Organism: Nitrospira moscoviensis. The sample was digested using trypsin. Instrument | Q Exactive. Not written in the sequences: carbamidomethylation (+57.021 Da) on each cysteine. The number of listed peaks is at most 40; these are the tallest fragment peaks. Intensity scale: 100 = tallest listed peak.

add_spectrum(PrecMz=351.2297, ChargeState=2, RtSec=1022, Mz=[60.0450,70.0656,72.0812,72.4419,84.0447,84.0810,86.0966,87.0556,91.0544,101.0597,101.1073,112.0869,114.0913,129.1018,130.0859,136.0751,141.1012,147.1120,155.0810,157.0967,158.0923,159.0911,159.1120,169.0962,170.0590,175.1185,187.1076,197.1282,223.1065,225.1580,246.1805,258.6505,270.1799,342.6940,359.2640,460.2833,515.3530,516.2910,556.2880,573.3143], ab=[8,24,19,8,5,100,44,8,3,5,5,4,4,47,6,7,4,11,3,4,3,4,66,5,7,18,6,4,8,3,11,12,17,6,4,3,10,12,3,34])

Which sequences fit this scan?
SVGVIVK [good, 95%]

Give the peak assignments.
- a1, 60.05
- imm. V, 72.08
- imm. K-17, 84.08
- imm. L/I, 86.10
- imm. K, 101.11
- y1-18, 129.10
- y1-17, 130.09
- y1, 147.11
- a2, 159.11
- b2-18, 169.10
- b2, 187.11
- y2, 246.18
- int(GVI), 270.18
- y3, 359.26
- y5, 515.35

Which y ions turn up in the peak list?
y1, y2, y3 and y5.